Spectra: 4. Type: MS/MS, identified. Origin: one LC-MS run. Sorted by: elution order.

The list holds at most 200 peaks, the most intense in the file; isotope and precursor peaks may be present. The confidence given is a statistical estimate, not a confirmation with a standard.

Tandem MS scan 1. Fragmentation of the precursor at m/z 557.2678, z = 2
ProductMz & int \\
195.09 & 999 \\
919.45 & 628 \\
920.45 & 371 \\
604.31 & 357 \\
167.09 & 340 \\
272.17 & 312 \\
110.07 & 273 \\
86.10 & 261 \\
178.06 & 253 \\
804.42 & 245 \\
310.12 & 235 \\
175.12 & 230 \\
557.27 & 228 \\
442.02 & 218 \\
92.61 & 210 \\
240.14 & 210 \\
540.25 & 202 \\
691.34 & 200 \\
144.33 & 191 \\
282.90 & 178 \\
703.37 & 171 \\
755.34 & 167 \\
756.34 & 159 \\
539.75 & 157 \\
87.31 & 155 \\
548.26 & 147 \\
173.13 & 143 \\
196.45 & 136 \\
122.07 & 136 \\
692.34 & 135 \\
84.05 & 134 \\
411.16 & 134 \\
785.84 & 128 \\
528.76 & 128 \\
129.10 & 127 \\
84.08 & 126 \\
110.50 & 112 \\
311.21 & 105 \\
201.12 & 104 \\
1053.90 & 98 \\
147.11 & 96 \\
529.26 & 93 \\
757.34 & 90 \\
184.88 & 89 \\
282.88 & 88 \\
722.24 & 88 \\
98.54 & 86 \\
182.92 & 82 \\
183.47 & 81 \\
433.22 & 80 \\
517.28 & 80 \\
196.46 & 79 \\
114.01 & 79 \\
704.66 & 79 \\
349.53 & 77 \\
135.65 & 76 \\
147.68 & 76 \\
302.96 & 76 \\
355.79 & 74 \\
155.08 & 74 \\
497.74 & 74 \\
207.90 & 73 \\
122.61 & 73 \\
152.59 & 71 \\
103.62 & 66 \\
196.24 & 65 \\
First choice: GHDTVSAAAER
Match confidence: firm
Chemical formula: C44H72N16O18
Monoisotopic mass: 1112.5210 Da
Error: -0.0 ppm
Observed mass: 1112.521 Da
Order taken from the database: A7-E10
Peak labels:
ion	m/z
y1	175.12
y5	517.28
y6	604.31
y7	703.37
y8	804.42
y9	919.45
y10++	528.76
b2	195.09
b3	310.12
b4	411.16
a2	167.09
prec-H2O++	548.26
prec++	557.27
internal-TV-CO	173.13
internal-TV	201.12
imm(E-H2O)	84.05
imm(H)	110.07
y10++ M+1	529.26
y9 M+1	920.45

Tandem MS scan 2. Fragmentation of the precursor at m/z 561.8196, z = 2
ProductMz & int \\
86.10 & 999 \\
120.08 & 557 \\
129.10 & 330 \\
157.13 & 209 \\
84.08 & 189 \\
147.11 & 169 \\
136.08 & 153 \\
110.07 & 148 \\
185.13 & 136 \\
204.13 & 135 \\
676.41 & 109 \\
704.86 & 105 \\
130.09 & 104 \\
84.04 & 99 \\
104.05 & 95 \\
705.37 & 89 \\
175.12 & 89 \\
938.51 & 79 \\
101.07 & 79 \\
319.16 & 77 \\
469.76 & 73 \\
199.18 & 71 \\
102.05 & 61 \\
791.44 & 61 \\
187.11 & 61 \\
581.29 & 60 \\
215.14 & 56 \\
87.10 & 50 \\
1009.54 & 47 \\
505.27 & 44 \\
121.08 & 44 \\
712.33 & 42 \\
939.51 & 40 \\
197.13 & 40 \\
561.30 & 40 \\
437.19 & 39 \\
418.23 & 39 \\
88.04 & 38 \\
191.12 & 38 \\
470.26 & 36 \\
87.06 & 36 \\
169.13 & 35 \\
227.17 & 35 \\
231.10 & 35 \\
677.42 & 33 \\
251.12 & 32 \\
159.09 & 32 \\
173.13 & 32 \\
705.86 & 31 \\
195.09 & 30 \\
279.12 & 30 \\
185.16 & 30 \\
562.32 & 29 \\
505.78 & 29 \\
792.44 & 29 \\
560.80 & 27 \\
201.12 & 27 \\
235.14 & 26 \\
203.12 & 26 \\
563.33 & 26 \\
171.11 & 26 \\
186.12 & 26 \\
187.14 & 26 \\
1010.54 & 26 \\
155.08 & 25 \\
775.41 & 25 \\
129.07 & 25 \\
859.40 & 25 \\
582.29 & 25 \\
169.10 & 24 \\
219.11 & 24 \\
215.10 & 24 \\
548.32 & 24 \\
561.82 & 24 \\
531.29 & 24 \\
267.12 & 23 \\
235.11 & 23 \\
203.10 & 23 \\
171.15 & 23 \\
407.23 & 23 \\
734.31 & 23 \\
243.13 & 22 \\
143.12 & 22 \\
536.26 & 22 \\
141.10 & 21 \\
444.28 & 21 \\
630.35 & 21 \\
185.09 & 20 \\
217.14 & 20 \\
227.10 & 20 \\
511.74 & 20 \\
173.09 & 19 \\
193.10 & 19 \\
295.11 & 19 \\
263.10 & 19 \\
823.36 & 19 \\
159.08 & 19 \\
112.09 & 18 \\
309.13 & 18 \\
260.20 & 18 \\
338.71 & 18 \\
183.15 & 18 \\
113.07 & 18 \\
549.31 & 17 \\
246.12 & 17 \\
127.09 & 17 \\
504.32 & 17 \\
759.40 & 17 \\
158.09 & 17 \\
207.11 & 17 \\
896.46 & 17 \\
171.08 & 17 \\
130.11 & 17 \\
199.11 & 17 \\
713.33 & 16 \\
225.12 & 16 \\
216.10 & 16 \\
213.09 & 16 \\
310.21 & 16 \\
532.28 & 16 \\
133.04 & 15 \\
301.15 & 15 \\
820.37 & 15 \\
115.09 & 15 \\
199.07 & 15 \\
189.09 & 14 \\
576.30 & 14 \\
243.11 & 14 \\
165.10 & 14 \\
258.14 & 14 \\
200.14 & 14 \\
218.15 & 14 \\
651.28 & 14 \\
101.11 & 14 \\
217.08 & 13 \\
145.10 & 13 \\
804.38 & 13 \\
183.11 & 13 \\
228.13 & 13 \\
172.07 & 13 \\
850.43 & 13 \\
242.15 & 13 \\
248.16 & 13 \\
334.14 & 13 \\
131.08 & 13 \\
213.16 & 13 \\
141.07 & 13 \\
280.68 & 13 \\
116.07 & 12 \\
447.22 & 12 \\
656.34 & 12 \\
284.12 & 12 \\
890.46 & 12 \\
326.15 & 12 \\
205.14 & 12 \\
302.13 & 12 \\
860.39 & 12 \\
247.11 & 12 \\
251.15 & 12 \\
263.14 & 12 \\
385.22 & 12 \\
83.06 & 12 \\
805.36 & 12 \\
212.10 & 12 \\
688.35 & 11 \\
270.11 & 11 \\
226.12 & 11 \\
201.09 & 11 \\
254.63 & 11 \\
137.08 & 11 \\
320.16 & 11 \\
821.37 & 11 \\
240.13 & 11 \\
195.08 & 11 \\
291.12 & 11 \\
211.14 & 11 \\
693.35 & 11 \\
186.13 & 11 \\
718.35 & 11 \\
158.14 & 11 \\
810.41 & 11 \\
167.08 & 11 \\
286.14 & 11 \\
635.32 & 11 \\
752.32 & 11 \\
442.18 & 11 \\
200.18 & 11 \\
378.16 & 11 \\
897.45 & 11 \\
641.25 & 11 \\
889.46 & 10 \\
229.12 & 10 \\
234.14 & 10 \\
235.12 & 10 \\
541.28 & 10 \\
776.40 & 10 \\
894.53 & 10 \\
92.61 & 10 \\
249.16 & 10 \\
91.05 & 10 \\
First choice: LAFDIRPYK
Match confidence: firm
Chemical formula: C54H83N13O13
Monoisotopic mass: 1121.6233 Da
Error: +1.2 ppm
Protein: protein-serine/threonine phosphatase (SSH3, A0A671WYH6)
Observed mass: 1121.625 Da
Order taken from the database: I5-R6, P7-Y8
Peak labels:
ion	m/z
y1	147.11
y3	407.23
y5	676.41
y5++	338.71
y6	791.44
y7	938.51
y7++	469.76
y8	1009.54
y8++	505.27
b2	185.13
b4	447.22
y1-H2O	129.10
y1-NH3	130.09
a2	157.13
prec++	561.82
internal-AF-CO	191.12
internal-DI-CO	201.12
internal-AF	219.11
internal-DI	229.12
internal-FD-CO	235.11
internal-FD	263.10
internal-AFD	334.14
internal-DIR	385.22
internal-FDIR	532.28
imm(K-NH3)	84.08
imm(L/I)	86.10
imm(D)	88.04
imm(K)	101.11
imm(R-NH3)	112.09
imm(F)	120.08
imm(Y)	136.08
imm(L/I) M+1	87.10
imm(F) M+1	121.08
y1-H2O M+1	130.11
imm(Y) M+1	137.08
a2 M+1	158.14
b2 M+1	186.13
y7++ M+1	470.26
y8++ M+1	505.78
prec++ M+1	562.32
y5 M+1	677.42
y6 M+1	792.44
y7 M+1	939.51
y8 M+1	1010.54

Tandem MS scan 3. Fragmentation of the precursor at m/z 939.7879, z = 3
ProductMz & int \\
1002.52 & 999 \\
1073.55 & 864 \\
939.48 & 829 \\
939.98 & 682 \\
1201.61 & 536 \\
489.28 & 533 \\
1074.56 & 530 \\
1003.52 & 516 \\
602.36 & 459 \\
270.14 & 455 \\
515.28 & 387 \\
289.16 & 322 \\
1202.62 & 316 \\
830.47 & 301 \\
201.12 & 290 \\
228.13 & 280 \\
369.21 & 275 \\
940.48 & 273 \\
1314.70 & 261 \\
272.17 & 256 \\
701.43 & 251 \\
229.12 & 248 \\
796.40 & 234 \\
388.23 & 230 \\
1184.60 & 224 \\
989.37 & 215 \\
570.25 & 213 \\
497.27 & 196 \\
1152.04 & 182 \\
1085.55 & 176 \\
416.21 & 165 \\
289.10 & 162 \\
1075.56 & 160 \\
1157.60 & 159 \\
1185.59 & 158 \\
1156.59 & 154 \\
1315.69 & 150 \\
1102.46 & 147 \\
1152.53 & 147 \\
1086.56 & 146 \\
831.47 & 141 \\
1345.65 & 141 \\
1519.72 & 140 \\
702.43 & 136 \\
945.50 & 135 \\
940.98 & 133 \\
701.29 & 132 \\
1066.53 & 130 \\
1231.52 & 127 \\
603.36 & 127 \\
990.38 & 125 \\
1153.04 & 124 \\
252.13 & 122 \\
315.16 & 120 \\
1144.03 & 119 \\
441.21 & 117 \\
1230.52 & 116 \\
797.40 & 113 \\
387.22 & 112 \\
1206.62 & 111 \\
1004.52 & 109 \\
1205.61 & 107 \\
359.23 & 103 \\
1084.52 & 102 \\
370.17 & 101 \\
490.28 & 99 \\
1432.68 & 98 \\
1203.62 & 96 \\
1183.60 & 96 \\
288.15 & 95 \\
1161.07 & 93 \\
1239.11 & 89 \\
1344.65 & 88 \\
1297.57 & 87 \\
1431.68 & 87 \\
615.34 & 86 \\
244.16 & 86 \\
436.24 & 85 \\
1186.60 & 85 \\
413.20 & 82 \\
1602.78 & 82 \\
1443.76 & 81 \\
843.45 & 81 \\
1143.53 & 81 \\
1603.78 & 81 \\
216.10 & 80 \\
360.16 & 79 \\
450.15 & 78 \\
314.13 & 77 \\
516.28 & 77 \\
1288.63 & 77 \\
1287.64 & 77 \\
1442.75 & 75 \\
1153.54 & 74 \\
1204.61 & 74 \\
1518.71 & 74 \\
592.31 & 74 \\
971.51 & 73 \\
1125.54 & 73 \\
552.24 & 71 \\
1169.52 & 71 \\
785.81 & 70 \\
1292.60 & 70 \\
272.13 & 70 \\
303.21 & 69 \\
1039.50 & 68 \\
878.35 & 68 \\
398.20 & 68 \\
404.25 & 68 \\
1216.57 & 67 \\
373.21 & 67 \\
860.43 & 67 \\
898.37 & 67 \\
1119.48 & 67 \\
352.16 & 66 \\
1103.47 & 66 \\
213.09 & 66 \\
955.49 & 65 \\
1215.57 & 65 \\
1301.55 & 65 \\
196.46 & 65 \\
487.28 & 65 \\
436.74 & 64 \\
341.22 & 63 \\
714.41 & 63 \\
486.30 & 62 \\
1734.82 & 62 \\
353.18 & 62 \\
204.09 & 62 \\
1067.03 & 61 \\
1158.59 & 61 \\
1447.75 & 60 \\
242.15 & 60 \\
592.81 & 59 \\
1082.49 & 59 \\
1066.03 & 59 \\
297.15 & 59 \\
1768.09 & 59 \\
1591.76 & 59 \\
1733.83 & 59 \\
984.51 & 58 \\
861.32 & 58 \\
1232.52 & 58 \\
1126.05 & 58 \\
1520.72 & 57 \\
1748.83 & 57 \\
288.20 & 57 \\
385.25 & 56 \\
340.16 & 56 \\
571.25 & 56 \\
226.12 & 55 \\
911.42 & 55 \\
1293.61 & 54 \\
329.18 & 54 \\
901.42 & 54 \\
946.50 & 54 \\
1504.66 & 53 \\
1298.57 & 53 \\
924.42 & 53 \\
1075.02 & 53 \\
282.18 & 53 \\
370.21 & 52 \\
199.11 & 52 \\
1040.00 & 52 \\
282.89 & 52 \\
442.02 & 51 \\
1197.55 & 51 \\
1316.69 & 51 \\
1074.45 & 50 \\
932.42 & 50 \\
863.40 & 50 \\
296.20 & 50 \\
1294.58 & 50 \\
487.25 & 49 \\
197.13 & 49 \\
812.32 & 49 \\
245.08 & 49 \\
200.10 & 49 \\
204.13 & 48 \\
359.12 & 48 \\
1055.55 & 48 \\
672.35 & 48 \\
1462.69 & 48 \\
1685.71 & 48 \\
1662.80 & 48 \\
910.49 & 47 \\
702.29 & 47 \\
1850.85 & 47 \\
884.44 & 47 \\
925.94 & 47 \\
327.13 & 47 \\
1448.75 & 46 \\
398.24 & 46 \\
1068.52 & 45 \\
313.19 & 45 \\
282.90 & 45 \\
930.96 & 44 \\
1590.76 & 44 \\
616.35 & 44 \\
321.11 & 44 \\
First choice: VTSVQPGSQAEMC[+57.0215]QLQAGDEVLTVNR
Match confidence: firm
Chemical formula: C115H193N35O43S2
Monoisotopic mass: 2816.3433 Da
Error: -0.5 ppm
Protein: Ubiquitin C-terminal hydrolase L3 (LMO7, A0A671UZP1)
Observed mass: 2816.342 Da
Order taken from the database: V1-T2, P6-Q9, N25-R26
Peak labels:
ion	m/z
y2	289.16
y3	388.23
y4	489.28
y5	602.36
y6	701.43
y7	830.47
y8	945.50
y9	1002.52
y10	1073.55
y11	1201.61
y12	1314.70
y13	1442.75
y14	1602.78
y15	1733.83
y21++	1152.04
b2	201.12
b3	288.15
b4	387.22
b5	515.28
b9	884.44
b10	955.49
b11	1084.52
b12	1215.57
y2-NH3	272.13
y9-H2O	984.51
y10-H2O	1055.55
y11-H2O	1183.60
y11-NH3	1184.60
y11-H2O++	592.31
y21-NH3++	1143.53
b3-H2O	270.14
b4-H2O	369.21
b5-H2O	497.27
b12-H2O	1197.55
a4	359.23
a5	487.28
internal-QA	200.10
internal-SQ	216.10
internal-QP	226.12
internal-VQ	228.13
internal-EV	229.12
internal-QL	242.15
internal-DE	245.08
internal-C[+57.0215]Q	289.10
internal-SVQ-H2O	297.15
internal-LQA	313.19
internal-SVQ	315.16
internal-QPGS	370.17
internal-TSVQ	416.21
internal-PGSQA	441.21
internal-PGSQAE	570.25
b4-H2O M+1	370.21
y4 M+1	490.28
b5 M+1	516.28
internal-PGSQAE M+1	571.25
y11-H2O++ M+1	592.81
y5 M+1	603.36
y6 M+1	702.43
y7 M+1	831.47
y8 M+1	946.50
y9 M+1	1003.52
y9 M+2	1004.52
y10 M+1	1074.56
y10 M+2	1075.56
y21-NH3++ M+1	1144.03
y21++ M+1	1152.53
y21++ M+2	1153.04
y21++ M+3	1153.54
y11-NH3 M+1	1185.59
y11-NH3 M+2	1186.60
y11 M+1	1202.62
y11 M+2	1203.62
y11 M+3	1204.61
b12 M+1	1216.57
y12 M+1	1315.69
y12 M+2	1316.69
y13 M+1	1443.76
y14 M+1	1603.78
y15 M+1	1734.82

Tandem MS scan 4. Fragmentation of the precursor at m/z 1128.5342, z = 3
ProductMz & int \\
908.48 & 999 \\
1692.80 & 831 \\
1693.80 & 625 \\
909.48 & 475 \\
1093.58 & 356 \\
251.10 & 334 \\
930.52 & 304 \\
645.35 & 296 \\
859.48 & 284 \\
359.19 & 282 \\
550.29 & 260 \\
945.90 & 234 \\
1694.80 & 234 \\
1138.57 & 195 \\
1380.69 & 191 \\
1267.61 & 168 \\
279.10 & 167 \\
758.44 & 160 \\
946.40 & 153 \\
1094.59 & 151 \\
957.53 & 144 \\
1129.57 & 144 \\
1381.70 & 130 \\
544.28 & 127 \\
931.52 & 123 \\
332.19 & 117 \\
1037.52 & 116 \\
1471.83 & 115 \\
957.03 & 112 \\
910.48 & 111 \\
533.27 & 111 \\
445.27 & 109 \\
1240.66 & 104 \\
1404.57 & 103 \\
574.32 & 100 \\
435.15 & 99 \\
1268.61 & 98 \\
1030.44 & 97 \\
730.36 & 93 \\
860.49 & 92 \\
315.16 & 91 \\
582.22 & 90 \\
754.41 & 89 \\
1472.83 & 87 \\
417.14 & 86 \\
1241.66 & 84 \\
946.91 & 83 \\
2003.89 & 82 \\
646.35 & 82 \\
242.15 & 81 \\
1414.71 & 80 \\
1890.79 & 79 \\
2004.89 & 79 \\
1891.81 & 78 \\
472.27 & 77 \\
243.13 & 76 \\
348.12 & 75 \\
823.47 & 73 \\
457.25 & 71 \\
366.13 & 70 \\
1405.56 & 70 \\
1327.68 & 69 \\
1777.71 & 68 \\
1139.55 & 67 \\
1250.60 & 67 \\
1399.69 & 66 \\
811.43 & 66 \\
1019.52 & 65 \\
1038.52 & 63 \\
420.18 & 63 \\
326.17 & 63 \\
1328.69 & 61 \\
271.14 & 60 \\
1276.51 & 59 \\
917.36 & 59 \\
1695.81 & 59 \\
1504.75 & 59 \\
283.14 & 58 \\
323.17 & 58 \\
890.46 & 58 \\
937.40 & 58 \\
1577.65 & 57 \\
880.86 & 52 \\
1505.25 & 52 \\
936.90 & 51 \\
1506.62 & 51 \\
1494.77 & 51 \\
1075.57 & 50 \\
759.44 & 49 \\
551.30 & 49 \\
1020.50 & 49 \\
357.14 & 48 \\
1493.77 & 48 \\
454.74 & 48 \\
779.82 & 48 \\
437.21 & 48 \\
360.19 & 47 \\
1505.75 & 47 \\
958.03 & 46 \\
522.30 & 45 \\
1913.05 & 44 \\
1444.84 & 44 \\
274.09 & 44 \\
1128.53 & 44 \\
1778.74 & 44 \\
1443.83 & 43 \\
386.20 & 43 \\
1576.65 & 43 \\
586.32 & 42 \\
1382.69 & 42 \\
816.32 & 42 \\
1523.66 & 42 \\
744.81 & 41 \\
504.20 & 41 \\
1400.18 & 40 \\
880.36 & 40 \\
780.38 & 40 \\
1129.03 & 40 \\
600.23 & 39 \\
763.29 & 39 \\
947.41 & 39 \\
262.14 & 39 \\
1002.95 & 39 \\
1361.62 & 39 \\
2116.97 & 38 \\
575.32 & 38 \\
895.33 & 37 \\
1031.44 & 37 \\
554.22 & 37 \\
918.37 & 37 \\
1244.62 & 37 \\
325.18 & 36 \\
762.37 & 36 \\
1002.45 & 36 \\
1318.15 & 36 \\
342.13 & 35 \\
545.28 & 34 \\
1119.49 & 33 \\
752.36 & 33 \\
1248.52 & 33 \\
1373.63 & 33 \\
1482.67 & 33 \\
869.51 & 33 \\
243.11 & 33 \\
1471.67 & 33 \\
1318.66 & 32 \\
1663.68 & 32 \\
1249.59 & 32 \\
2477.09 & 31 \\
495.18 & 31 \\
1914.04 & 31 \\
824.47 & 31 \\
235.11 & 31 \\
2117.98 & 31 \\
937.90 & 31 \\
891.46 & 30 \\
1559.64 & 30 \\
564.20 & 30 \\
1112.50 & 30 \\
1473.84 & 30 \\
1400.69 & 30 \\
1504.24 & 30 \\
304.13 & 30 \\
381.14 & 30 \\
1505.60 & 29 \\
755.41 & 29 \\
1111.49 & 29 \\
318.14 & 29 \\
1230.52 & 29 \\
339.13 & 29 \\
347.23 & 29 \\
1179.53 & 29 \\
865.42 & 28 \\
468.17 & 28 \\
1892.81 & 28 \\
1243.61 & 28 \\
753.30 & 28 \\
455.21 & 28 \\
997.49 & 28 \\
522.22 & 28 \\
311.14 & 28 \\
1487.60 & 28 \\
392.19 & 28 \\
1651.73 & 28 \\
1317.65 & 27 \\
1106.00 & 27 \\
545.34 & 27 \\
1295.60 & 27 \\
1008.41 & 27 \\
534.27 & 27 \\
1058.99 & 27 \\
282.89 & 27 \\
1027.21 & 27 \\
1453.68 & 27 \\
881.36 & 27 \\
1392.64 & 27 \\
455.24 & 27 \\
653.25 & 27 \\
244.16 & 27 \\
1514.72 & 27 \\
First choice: DASTFEEDIMHGATASNLLLETEPGPANLPDK
Match confidence: firm
Chemical formula: C145H227N37O54S
Monoisotopic mass: 3382.5875 Da
Error: -2.0 ppm
Protein: RAD21 cohesin complex component a (RAD21, A0A671X6B4)
Observed mass: 3382.581 Da
Order taken from the database: D1-F5, E6-D8, M10-H11, G12-A13, T14-A15, P26-A27, D31-K32
Peak labels:
ion	m/z
y2	262.14
y3	359.19
y4	472.27
y5	586.32
y7	754.41
y8	811.43
y9	908.48
y9++	454.74
y10	1037.52
y11	1138.57
y12	1267.61
y13	1380.69
y14	1493.77
b5	522.22
b8	895.33
b9	1008.41
b11	1276.51
b13	1404.57
b15	1576.65
b16	1663.68
b17	1777.71
b18	1890.79
b18++	945.90
b19	2003.89
b19++	1002.45
b20	2116.97
b20++	1058.99
y9-H2O	890.46
y10-H2O	1019.52
y12-H2O	1249.59
b4-H2O	357.14
b5-H2O	504.20
b14-H2O	1487.60
b15-H2O++	779.82
b17-H2O++	880.36
b17-NH3++	880.86
b18-H2O++	936.90
prec+++	1128.53
internal-PAN	283.14
internal-SNL	315.16
internal-PGPA	323.17
internal-NLP	325.18
internal-LPD	326.17
internal-ASNL	386.20
internal-PGPAN	437.21
internal-PGPANL	550.29
y3 M+1	360.19
y9++ M+1	455.24
internal-PGPANL M+1	551.30
y7 M+1	755.41
b17-NH3++ M+1	881.36
y9-H2O M+1	891.46
y9 M+1	909.48
y9 M+2	910.48
b18-H2O++ M+1	937.40
b18-H2O++ M+2	937.90
b18++ M+1	946.40
b18++ M+2	946.91
b18++ M+3	947.41
b19++ M+1	1002.95
y10 M+1	1038.52
y12 M+1	1268.61
y13 M+1	1381.70
b13 M+1	1405.56
y14 M+1	1494.77
b15 M+1	1577.65
b18 M+1	1891.81
b18 M+2	1892.81
b19 M+1	2004.89
b20 M+1	2117.98

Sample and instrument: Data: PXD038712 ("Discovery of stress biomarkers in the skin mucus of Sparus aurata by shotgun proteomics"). The analysed material came from Sparus aurata. The sample: material: skin mucus; treatment: hypoxia. Proteolytic enzyme: trypsin. Note that the instrument was Q Exactive.